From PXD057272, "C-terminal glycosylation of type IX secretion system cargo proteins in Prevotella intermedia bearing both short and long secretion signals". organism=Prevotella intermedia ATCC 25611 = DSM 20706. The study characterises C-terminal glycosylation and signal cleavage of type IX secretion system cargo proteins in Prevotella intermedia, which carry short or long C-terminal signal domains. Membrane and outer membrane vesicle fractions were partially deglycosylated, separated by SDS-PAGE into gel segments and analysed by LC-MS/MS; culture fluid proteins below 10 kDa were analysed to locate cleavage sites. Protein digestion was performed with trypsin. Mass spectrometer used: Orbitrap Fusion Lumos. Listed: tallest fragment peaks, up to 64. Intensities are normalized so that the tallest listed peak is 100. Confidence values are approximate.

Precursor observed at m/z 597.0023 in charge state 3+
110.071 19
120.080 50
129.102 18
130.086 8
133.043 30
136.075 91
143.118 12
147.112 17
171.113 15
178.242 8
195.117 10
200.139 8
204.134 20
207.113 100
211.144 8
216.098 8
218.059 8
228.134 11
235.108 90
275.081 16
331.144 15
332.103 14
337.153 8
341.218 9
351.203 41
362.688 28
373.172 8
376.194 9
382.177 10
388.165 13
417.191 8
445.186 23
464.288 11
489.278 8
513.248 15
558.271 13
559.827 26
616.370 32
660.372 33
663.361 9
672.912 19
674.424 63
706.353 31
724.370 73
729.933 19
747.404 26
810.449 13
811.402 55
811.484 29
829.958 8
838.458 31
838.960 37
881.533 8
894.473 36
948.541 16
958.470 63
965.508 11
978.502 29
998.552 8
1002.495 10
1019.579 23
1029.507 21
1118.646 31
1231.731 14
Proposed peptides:
#1 LGC(cam)NLIVAHHPLIFGK (confidence 0.99)
PTMs: carbamidomethylation on C3; Chemical formula: C83H133N23O19S; Matched intensity: 44%; Bond coverage: 14 of 15; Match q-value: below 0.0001; Measured neutral mass: 1787.985 Da; Order not fixed by the main ion series: P11-L12
Identified fragments: [(147.112, "y1"), (204.134, "y2"), (351.203, "y3"), (464.288, "y4"), (674.424, "y6"), (811.484, "y7"), (948.541, "y8"), (1019.579, "y9"), (1118.646, "y10"), (559.827, "y10²⁺"), (1231.731, "y11"), (616.370, "y11²⁺"), (672.912, "y12²⁺"), (729.933, "y13²⁺"), (838.458, "y15²⁺"), (171.113, "b2"), (331.144, "b3"), (445.186, "b4"), (558.271, "b5"), (663.361, "b12²⁺"), (129.102, "y1-H2O"), (130.086, "y1-NH3"), (143.118, "a2"), (417.191, "a4"), (332.103, "int GC(cam)N"), (341.218, "int NLI"), (388.165, "int C(cam)NL"), (110.071, "Imm-H"), (120.080, "Imm-F"), (133.043, "Imm-C(cam)"), (838.960, "y15²⁺ M+1")]
Likely co-fragmented peptide: YAFSPYM(ox)GLK (2+), giving b2 235.108, b3 382.177, y6 724.370, y7 811.402, y8 958.470, y9 1029.507